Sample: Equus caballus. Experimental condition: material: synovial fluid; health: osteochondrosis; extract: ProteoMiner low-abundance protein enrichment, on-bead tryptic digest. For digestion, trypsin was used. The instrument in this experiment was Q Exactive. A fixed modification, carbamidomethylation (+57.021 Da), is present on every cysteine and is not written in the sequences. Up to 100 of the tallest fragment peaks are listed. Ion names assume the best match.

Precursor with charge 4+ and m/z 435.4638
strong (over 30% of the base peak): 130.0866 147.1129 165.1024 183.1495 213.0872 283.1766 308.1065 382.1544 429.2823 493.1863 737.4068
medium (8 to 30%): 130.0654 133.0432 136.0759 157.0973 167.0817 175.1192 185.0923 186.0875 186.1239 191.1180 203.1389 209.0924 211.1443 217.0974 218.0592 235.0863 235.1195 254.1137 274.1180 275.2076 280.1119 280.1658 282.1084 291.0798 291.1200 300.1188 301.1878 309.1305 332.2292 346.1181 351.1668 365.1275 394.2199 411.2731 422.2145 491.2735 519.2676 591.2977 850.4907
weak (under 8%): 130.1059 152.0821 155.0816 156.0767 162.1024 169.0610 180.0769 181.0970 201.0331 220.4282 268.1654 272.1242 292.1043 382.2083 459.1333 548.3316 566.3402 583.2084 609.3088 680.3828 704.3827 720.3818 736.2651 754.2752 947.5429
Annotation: {"147.1129": "y1 +K", "275.2076": "y2 +K", "332.2292": "y3 +G", "429.2823": "y4 +P", "566.3402": "y5 +H", "680.3828": "y6 +N", "737.4068": "y7 +G", "850.4907": "y8 +L", "947.5429": "y9 +P", "308.1065": "b2 +FC", "365.1275": "b3 +G", "493.1863": "b4 +Q", "130.0866": "y1-NH3", "411.2731": "y4-H2O", "720.3818": "y7-NH3", "280.1119": "a2", "268.1654": "PLG internal", "282.1084": "PDS-H2O internal", "283.1766": "PGK internal", "300.1188": "PDS internal", "309.1305": "GNH internal", "346.1181": "CGQ internal", "382.2083": "PLGN internal", "422.2145": "LGNH internal", "519.2676": "PLGNH internal", "133.0432": "immonium C(cam)"}
Suggested sequence: FCGQPDSPLGNHPGKK
Probability correct: 0.99
Modifications: only the fixed ones
Chemical formula: C75H115N23O23S
Monoisotopic mass: 1737.8257 Da
Mass error: +0.2 ppm
Share of listed intensity explained: 46%
Cleavages seen: 12 of 15
Protein: Complement C1r subcomponent (C1R, F6Z5L1)
Species: Equus caballus
Observed mass: 1737.826 Da
Stretches of unproven order: F1-C2, P5-S7